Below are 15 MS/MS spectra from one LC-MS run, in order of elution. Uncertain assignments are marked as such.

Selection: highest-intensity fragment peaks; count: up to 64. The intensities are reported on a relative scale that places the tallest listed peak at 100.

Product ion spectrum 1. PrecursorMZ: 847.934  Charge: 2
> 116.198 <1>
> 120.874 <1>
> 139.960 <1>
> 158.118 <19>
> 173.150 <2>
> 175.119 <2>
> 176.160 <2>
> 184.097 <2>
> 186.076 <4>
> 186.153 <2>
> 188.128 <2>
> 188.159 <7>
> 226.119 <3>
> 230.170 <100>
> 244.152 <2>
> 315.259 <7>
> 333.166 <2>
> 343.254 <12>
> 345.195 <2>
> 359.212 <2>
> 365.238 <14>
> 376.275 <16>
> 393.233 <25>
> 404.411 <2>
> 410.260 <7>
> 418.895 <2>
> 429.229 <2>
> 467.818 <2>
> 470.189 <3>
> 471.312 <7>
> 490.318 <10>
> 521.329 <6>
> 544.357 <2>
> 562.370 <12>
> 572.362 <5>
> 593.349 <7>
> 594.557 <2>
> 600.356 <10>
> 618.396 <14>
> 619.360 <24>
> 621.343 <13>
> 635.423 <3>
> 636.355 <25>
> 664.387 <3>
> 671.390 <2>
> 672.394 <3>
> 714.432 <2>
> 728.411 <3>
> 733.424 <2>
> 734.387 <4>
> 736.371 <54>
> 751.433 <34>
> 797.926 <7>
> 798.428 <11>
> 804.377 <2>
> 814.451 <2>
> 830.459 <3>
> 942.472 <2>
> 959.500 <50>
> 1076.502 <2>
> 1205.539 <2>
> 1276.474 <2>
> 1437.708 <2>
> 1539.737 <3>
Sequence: (tmt)-YK(succ)DPQDENK(tmt)
ID confidence: 90%
Labelled peaks: 230.170 is intact tag; 365.238 is a1; 376.275 is y1; 393.233 is b1; 470.189 is int. PQDE; 490.318 is y2; 593.349 is a2; 619.360 is y3; 621.343 is b2; 734.387 is y4; 736.371 is b3; 942.472 is y6-NH3; 959.500 is y6; 1076.502 is b6; 1205.539 is b7

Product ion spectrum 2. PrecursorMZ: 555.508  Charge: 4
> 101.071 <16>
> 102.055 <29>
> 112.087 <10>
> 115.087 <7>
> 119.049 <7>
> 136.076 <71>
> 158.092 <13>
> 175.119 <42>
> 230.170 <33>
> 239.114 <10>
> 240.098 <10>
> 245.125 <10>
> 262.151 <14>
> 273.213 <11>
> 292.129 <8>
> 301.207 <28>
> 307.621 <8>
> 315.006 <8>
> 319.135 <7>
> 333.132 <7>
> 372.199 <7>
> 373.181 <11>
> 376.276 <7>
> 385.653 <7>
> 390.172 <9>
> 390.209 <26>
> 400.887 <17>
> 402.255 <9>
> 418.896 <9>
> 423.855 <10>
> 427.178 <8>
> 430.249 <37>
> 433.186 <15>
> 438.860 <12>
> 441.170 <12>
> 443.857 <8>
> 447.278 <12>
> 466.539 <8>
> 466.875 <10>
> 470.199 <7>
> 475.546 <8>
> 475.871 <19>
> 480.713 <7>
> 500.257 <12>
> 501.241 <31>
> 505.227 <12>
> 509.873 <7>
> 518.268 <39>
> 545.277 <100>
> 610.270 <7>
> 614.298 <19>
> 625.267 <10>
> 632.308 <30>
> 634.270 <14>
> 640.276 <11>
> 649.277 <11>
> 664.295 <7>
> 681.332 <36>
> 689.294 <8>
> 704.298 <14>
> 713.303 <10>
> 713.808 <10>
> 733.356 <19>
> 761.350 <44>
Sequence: (tmt)-AEDSEIQQEQIYQQSR with a calcium ion in place of two protons (+37.947 Da) (unlocalised)
ID confidence: 90%
Labelled peaks: 101.071 is imm Q; 102.055 is imm E; 112.087 is imm R-NH3; 136.076 is imm Y; 158.092 is y1-NH3; 175.119 is y1; 230.170 is intact tag; 245.125 is y2-NH3; 262.151 is y2; 273.213 is a1; 292.129 is int. YQ; 301.207 is b1; 372.199 is y3-H2O; 373.181 is y3-NH3; 390.209 is y3; 402.255 is a2; 430.249 is b2; 500.257 is y4-H2O; 501.241 is y4-NH3; 518.268 is y4; 545.277 is b3; 614.298 is b4-H2O; 632.308 is b4; 681.332 is y5; 733.356 is a5; 761.350 is b5

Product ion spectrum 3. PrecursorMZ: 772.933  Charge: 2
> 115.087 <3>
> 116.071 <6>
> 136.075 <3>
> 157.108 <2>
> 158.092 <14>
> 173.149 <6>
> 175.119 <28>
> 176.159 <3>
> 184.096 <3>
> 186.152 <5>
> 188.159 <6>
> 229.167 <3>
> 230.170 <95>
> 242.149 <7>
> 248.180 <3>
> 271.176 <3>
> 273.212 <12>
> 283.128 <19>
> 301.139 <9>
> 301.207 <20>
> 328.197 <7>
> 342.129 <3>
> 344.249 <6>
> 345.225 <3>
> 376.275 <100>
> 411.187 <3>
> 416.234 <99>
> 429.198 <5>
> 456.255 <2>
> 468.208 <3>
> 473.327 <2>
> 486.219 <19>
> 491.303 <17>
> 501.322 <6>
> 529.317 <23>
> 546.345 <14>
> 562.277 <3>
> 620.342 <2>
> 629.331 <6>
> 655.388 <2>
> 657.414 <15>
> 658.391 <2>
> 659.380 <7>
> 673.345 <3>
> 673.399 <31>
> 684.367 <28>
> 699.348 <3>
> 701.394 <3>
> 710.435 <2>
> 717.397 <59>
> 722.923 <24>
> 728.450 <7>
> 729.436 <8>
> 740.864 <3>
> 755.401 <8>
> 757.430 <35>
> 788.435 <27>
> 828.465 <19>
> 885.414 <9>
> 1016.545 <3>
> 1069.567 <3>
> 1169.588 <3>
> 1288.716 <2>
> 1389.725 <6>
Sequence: (tmt)-ADIK(succ)APEDK(tmt)
ID confidence: 90%
Labelled peaks: 230.170 is intact tag; 273.212 is a1; 301.207 is b1; 342.129 is int. PED; 376.275 is y1; 416.234 is b2; 491.303 is y2; 501.322 is a3; 529.317 is b3; 620.342 is y3; 717.397 is y4; 729.436 is a4; 757.430 is b4; 788.435 is y5; 828.465 is b5; 1016.545 is y6; 1169.588 is b8

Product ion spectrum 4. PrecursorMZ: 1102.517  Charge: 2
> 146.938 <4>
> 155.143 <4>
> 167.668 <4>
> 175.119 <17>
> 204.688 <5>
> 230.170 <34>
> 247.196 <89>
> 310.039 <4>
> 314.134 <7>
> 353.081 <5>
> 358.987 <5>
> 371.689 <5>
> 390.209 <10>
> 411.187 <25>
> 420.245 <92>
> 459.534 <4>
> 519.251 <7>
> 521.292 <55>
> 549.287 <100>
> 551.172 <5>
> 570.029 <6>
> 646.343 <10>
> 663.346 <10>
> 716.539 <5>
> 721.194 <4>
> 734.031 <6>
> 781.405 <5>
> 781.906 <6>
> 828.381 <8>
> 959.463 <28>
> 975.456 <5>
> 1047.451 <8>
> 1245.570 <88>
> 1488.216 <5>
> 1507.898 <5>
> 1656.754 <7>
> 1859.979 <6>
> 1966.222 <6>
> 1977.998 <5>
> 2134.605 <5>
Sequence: (tmt)-W(kyn)EPPTDPSSGPATEESQR
ID confidence: 40%
Labelled peaks: 175.119 is y1; 230.170 is intact tag; 314.134 is int. PTD; 390.209 is y3; 411.187 is int. PPTD; 420.245 is b1; 519.251 is y4; 521.292 is a2; 549.287 is b2; 646.343 is b3; 828.381 is y16^2; 959.463 is b6; 1245.570 is y12

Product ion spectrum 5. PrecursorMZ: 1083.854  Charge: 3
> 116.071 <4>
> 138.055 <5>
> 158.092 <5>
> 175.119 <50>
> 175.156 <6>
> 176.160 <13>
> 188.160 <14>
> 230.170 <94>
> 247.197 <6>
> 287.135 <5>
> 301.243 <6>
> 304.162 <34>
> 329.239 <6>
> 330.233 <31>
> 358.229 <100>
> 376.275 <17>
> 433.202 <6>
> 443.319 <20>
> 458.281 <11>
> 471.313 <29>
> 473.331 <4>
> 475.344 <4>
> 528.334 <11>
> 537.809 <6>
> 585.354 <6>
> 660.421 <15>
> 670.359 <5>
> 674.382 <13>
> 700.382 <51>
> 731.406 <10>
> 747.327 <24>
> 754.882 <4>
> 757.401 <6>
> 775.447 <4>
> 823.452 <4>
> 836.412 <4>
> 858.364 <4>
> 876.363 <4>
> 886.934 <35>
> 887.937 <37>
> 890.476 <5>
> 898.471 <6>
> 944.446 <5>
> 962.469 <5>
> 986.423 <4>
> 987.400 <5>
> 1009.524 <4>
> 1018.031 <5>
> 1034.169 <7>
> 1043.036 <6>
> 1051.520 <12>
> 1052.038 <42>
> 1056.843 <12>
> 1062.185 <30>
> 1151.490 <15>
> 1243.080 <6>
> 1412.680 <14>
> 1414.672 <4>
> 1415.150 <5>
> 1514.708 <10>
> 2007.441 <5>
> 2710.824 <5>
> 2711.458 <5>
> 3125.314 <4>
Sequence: (tmt)-QIGGDGM(ox)QDITDTYK(tmt)FQEGQEEER isolated at M+1
ID confidence: 99%
Labelled peaks: 158.092 is y1-NH3; 175.119 is y1; 230.170 is intact tag; 287.135 is y2-NH3; 304.162 is y2; 330.233 is a1; 358.229 is b1; 433.202 is y3; 443.319 is a2; 471.313 is b2; 528.334 is b3; 585.354 is b4; 700.382 is b5; 747.327 is y6; 754.882 is y10^2; 757.401 is b6; 836.412 is y11^2; 858.364 is y7-H2O; 876.363 is y7; 886.934 is y12^2; 944.446 is y13^2; 986.423 is y8-H2O; 987.400 is y8-NH3; 1051.520 is y15^2; 1062.185 is precursor-CH4SO^3; 1151.490 is y9; 1412.680 is b12-CH4SO

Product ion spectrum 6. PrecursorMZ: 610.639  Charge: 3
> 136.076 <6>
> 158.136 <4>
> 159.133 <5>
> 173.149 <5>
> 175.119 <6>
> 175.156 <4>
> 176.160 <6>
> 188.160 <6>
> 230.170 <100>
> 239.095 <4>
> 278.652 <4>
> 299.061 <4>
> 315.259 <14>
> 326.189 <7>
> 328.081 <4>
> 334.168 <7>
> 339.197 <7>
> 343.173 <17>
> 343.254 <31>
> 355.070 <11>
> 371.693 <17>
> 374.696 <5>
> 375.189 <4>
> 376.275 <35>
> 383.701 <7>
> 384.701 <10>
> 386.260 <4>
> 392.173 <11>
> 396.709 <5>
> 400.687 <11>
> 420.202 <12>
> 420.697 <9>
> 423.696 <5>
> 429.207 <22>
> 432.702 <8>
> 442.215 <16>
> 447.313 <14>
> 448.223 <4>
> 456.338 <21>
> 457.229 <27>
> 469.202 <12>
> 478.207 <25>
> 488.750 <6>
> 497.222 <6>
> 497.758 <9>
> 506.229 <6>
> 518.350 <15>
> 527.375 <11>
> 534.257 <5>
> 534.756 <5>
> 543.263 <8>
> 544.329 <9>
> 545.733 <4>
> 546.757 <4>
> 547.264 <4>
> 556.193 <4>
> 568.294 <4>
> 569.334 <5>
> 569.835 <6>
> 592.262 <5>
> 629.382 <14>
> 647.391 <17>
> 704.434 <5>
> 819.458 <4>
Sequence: (tmt)-ILAC(cam)DDLDEAAK(tmt) with a calcium ion in place of two protons (+37.947 Da) (unlocalised)
ID confidence: 90%
Labelled peaks: 230.170 is intact tag; 315.259 is a1; 334.168 is y4-H2O^2; 343.173 is y4^2; 343.254 is b1; 376.275 is y1; 392.173 is y5-NH3^2; 400.687 is y5^2; 447.313 is y2; 448.223 is y6-H2O^2; 456.338 is b2; 457.229 is y6^2; 506.229 is y7-NH3^2; 518.350 is y3; 527.375 is b3

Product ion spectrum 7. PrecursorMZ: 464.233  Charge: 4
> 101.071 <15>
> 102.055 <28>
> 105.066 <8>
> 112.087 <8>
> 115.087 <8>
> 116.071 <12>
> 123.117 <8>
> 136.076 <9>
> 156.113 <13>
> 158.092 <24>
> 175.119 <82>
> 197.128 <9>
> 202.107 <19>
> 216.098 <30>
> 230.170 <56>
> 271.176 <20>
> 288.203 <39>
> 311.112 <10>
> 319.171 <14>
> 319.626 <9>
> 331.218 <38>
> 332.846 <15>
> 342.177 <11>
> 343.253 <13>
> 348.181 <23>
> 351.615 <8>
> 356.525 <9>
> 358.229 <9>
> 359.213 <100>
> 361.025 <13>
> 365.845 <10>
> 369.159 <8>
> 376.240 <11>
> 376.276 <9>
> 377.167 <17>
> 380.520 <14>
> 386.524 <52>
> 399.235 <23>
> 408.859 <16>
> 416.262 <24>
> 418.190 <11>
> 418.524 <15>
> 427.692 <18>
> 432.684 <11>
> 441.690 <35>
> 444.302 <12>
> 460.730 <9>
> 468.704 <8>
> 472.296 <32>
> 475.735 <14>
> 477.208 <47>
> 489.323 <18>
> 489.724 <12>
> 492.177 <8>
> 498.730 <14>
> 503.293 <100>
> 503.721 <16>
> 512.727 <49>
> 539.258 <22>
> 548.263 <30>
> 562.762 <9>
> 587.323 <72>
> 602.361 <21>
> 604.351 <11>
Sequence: (tmt)-EIDQEAAVEVSQLR with a calcium ion in place of two protons (+37.947 Da) (unlocalised)
ID confidence: 90%
Labelled peaks: 101.071 is imm Q; 102.055 is imm E; 112.087 is imm R-NH3; 158.092 is y1-NH3; 175.119 is y1; 230.170 is intact tag; 271.176 is y2-NH3; 288.203 is y2; 331.218 is a1; 359.213 is b1; 399.235 is y3-NH3; 416.262 is y3; 444.302 is a2; 472.296 is b2; 503.293 is y4; 602.361 is y5

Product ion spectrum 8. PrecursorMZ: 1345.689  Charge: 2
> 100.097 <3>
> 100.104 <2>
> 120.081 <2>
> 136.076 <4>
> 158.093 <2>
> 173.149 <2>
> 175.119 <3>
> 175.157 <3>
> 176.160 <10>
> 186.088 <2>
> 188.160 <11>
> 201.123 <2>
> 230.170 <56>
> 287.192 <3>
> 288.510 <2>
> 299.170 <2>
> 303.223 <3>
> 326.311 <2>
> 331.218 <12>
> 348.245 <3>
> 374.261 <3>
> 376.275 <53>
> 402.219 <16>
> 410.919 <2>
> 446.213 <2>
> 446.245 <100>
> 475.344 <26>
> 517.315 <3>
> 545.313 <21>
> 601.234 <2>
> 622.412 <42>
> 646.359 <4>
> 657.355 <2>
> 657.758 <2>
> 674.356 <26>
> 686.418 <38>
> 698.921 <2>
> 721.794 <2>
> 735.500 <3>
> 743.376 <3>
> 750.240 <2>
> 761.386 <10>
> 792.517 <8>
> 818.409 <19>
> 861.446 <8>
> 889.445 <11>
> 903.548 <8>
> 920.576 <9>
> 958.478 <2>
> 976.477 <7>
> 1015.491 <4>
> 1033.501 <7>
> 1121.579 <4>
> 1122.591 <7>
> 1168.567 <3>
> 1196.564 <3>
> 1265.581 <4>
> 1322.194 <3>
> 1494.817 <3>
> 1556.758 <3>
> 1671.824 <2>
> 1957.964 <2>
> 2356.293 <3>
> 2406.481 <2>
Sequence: (tmt)-TDVESGASGYSVTGGGDQGIFVK(tmt) isolated at M+1
ID confidence: 99%
Labelled peaks: 120.081 is imm F; 136.076 is imm Y; 158.093 is int. QG-CO; 186.088 is int. QG; 201.123 is int. VT; 230.170 is intact tag; 299.170 is int. QGI; 303.223 is a1; 331.218 is b1; 376.275 is y1; 446.245 is b2; 475.344 is y2; 517.315 is a3; 545.313 is b3; 622.412 is y3; 646.359 is a4; 674.356 is b4; 735.500 is y4; 743.376 is b5-H2O; 761.386 is b5; 792.517 is y5; 818.409 is b6; 861.446 is a7; 889.445 is b7; 903.548 is y6-NH3; 920.576 is y6; 976.477 is b8; 1015.491 is b9-H2O; 1033.501 is b9; 1168.567 is a10; 1196.564 is b10; 1265.581 is b11-H2O

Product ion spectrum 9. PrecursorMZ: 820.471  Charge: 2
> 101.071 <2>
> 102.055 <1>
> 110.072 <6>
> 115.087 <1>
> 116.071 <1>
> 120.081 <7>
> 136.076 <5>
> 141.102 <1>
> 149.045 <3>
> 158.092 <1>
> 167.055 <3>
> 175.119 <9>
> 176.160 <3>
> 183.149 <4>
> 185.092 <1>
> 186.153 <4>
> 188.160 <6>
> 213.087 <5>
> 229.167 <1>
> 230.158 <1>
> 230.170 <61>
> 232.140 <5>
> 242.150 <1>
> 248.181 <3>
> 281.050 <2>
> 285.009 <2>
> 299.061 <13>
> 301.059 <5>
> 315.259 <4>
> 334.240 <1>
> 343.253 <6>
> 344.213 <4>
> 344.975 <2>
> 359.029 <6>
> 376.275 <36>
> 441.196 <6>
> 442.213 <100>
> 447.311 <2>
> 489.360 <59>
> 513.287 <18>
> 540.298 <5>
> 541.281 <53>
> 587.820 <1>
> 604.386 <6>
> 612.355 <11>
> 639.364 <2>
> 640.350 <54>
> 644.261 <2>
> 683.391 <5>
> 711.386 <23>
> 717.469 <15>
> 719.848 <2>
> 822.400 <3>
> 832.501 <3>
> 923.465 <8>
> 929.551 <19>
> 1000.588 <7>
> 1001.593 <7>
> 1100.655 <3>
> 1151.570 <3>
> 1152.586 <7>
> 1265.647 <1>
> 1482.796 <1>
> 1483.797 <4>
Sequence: (tmt)-DD(-h2o)VVAPDLDLK(tmt)
ID confidence: 45%
Competing matches: (tmt)-D(-h2o)DVVAPDLDLK(tmt) (45%)
These differ only in where the modification sits.
Labelled peaks, taking the likeliest candidate: 185.092 is int. PD-CO; 213.087 is int. PD; 230.170 is intact tag; 376.275 is y1; 441.196 is int. PDLD; 442.213 is b2; 489.360 is y2; 513.287 is a3; 541.281 is b3; 604.386 is y3; 612.355 is a4; 639.364 is y10-H2O^2; 640.350 is b4; 683.391 is a5; 711.386 is b5; 717.469 is y4; 832.501 is y5; 923.465 is b7; 929.551 is y6; 1000.588 is y7; 1001.593 is y7 isotope; 1151.570 is b9

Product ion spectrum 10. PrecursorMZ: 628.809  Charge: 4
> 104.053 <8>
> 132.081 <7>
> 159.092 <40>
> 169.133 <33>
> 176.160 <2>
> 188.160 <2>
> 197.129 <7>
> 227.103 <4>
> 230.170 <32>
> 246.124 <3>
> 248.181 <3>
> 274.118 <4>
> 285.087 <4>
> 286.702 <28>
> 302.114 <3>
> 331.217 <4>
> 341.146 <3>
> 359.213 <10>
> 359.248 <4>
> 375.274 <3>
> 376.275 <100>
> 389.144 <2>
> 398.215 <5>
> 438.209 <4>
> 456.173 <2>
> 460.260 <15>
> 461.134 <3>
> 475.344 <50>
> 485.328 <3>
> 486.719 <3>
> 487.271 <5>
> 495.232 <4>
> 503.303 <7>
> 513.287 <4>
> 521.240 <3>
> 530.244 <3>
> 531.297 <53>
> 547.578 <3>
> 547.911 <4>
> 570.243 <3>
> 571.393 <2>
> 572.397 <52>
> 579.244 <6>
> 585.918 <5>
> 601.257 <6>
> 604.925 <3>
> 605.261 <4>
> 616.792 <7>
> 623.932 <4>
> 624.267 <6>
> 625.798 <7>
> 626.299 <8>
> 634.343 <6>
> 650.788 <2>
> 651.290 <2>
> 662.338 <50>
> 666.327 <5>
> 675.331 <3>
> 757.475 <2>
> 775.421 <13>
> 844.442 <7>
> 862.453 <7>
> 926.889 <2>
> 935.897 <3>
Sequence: (tmt)-ETAMLSWDVPENDGGAPVK(tmt) with a calcium ion in place of two protons (+37.947 Da); the site is not settled
ID confidence: 90%
Labelled peaks: 104.053 is imm M; 159.092 is imm W; 169.133 is int. VP-CO; 197.129 is int. VP; 227.103 is int. PE; 230.170 is intact tag; 246.124 is int. SW-CO; 274.118 is int. SW; 286.702 is y3^2; 302.114 is int. WD; 331.217 is a1; 341.146 is int. PEN; 359.213 is b1; 359.248 is y1-NH3; 376.275 is y1; 389.144 is int. SWD; 460.260 is b2; 475.344 is y2; 503.303 is a3; 513.287 is b3-H2O; 531.297 is b3; 572.397 is y3; 616.792 is y10-H2O^2; 625.798 is y10^2; 626.299 is y10^2 isotope; 634.343 is a4; 662.338 is b4; 666.327 is y11-H2O^2; 675.331 is y11^2; 757.475 is y6; 775.421 is b5; 844.442 is b6-H2O; 862.453 is b6

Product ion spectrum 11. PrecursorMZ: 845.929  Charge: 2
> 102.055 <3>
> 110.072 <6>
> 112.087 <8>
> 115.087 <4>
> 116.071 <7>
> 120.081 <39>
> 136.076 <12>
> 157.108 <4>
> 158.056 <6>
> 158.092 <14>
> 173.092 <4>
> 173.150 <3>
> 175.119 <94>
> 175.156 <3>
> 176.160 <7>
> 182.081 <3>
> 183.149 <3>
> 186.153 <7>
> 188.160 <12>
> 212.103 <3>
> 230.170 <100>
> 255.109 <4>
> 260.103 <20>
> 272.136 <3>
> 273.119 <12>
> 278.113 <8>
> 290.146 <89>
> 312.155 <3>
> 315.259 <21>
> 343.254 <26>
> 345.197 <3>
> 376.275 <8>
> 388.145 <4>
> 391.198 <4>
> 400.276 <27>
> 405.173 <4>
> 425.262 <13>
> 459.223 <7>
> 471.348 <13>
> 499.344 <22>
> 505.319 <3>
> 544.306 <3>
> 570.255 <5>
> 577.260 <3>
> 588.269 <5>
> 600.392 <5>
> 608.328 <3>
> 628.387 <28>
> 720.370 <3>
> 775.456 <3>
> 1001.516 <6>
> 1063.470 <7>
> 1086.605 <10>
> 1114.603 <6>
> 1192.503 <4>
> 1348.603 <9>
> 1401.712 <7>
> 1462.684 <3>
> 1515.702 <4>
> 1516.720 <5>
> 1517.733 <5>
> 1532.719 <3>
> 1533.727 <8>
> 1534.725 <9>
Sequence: (tmt)-LGVEFD(-h2o)EITADDR
ID confidence: 80%
Competing matches: (tmt)-LGVEFDE(-h2o)ITADDR (10%)
These differ only in where the modification sits.
Labelled peaks, taking the likeliest candidate: 102.055 is imm E; 112.087 is imm R-NH3; 120.081 is imm F; 157.108 is y1-H2O; 158.092 is y1-NH3; 173.092 is int. TA; 175.119 is y1; 230.170 is intact tag; 272.136 is y2-H2O; 273.119 is y2-NH3; 290.146 is y2; 315.259 is a1; 343.254 is b1; 388.145 is y3-NH3; 400.276 is b2; 405.173 is y3; 471.348 is a3; 499.344 is b3; 577.260 is y5; 600.392 is a4; 628.387 is b4; 775.456 is b5; 1001.516 is b7; 1063.470 is y9; 1086.605 is a8; 1114.603 is b8; 1192.503 is y10; 1348.603 is y12; 1401.712 is b11

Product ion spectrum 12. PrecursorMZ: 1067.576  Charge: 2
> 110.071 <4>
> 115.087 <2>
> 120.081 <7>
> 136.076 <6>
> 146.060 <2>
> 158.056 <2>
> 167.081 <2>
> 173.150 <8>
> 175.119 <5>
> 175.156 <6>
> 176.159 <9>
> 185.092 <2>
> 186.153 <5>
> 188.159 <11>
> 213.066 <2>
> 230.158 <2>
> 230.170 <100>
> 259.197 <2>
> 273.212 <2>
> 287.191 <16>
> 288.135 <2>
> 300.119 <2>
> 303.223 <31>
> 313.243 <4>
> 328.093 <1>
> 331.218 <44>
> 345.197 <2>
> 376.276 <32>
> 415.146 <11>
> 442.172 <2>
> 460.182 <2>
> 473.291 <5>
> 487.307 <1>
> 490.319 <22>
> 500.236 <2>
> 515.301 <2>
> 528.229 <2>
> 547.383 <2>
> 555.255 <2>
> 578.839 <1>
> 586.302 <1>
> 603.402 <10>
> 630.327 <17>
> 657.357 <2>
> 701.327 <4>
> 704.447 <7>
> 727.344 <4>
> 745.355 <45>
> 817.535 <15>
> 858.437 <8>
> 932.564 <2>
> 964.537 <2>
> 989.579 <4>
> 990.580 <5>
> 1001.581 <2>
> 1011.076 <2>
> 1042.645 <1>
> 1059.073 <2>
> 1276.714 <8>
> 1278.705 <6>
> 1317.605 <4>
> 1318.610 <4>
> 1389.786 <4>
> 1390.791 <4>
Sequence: (tmt)-TPSDDLPW(kyn)GDLTLNK(tmt)
ID confidence: 90%
Labelled peaks: 167.081 is int. PS-H2O; 185.092 is int. PS; 230.170 is intact tag; 288.135 is int. PW(kyn); 300.119 is int. PSD; 303.223 is a1; 331.218 is b1; 376.276 is y1; 415.146 is int. PSDD; 460.182 is int. PW(kyn)GD; 473.291 is y2-NH3; 487.307 is a3; 490.319 is y2; 515.301 is b3; 528.229 is int. PSDDL; 603.402 is y3; 630.327 is b4; 704.447 is y4; 727.344 is b5-H2O; 745.355 is b5; 817.535 is y5; 858.437 is b6; 932.564 is y6; 989.579 is y7; 990.580 is y7 isotope; 1059.073 is precursor-NH3^2; 1276.714 is y9; 1317.605 is b10; 1318.610 is b10 isotope; 1389.786 is y10; 1390.791 is y10 isotope

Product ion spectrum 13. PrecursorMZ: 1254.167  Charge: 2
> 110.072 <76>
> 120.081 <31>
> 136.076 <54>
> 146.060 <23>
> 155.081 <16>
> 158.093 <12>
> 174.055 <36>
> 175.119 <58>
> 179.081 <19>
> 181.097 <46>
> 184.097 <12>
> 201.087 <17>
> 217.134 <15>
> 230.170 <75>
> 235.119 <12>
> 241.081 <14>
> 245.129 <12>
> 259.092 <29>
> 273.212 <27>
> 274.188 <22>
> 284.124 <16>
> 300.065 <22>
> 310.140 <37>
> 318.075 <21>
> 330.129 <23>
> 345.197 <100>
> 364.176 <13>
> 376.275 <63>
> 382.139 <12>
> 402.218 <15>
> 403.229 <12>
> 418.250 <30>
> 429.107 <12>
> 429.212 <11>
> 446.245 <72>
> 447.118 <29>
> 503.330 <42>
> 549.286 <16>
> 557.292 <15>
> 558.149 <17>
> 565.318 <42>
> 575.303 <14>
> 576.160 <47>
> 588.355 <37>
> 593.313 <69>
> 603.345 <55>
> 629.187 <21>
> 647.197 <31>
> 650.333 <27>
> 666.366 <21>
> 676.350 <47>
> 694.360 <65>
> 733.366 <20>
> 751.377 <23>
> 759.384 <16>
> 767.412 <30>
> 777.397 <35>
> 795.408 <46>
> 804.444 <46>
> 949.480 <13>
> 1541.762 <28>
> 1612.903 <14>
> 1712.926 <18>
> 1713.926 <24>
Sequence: (tmt)-DTFTTPGPPYALTVVDVTK(succ)R
ID confidence: 40%
Labelled peaks: 120.081 is imm F; 136.076 is imm Y; 158.093 is y1-NH3; 175.119 is y1; 230.170 is intact tag; 345.197 is b1; 403.229 is y2; 418.250 is a2; 429.212 is int. PPYA; 446.245 is b2; 565.318 is a3; 575.303 is b3-H2O; 593.313 is b3; 603.345 is y4; 666.366 is a4; 676.350 is b4-H2O; 694.360 is b4; 767.412 is a5; 777.397 is b5-H2O; 795.408 is b5; 949.480 is b7; 1712.926 is y15; 1713.926 is y15 isotope

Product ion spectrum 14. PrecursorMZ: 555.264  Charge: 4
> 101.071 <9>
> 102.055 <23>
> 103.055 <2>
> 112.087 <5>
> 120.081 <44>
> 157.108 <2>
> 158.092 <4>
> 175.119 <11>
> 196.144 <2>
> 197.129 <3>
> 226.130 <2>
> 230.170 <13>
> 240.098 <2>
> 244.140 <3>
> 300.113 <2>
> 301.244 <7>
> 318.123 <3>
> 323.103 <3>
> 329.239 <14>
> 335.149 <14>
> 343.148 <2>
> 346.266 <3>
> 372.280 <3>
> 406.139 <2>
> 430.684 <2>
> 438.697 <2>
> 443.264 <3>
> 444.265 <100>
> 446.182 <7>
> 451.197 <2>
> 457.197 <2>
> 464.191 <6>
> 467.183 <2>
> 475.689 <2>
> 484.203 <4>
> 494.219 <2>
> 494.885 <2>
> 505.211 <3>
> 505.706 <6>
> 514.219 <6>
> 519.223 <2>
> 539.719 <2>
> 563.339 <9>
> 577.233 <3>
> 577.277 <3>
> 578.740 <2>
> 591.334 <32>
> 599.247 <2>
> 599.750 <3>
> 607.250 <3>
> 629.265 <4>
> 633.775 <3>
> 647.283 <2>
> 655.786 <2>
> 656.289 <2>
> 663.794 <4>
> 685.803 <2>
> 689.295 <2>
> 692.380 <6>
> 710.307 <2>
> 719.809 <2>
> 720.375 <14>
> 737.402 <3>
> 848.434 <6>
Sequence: no reliable match

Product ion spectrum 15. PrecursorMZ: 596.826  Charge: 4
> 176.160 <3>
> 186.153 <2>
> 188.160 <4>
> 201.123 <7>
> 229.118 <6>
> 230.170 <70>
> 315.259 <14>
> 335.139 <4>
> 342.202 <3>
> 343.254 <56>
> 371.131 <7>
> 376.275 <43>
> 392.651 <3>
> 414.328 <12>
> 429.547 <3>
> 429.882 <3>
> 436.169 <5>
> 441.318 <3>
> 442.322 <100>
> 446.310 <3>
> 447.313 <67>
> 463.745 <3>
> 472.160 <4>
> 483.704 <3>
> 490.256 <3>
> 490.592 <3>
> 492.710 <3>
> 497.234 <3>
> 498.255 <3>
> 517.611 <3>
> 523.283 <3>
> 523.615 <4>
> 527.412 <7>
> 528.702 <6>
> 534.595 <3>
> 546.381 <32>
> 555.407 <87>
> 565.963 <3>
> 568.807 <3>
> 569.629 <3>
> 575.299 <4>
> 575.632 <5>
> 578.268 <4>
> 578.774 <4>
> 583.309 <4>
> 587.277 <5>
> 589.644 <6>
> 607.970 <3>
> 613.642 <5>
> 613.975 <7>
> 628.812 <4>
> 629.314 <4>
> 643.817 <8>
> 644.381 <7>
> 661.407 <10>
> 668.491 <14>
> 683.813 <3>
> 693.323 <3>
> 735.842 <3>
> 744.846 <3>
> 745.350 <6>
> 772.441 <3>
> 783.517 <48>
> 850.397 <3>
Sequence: (tmt)-LVLLDLSDISC(cam)VQDVAK(tmt) with a calcium ion in place of two protons (+37.947 Da) (unlocalised)
ID confidence: 90%
Labelled peaks: 201.123 is int. LS; 229.118 is int. LD; 230.170 is intact tag; 315.259 is a1; 342.202 is int. LLD; 343.254 is b1; 376.275 is y1; 414.328 is a2; 442.322 is b2; 447.313 is y2; 463.745 is y6^2; 527.412 is a3; 546.381 is y3; 555.407 is b3; 578.268 is y8-H2O^2; 578.774 is y8-H2O^2 isotope; 587.277 is y8^2; 643.817 is y9^2; 668.491 is b4; 735.842 is y11-H2O^2; 744.846 is y11^2; 783.517 is b5; 850.397 is y13-NH3^2

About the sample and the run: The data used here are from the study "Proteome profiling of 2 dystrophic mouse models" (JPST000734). Species sampled: Mus musculus. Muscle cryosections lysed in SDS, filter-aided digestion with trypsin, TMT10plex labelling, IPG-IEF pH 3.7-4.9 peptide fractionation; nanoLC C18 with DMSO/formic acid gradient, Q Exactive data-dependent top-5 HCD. Sample conditions: strain: C57BL/6 background; material: tibialis anterior muscle; health: mixed: healthy and Duchenne muscular dystrophy models; time: 16 weeks of age; multiplexed genotypes: wild type, mdx, mdx52 (3 mice each); fraction: IEF fraction 12. The proteins were cleaved with trypsin. Instrument: Q Exactive (fragmentation by HCD).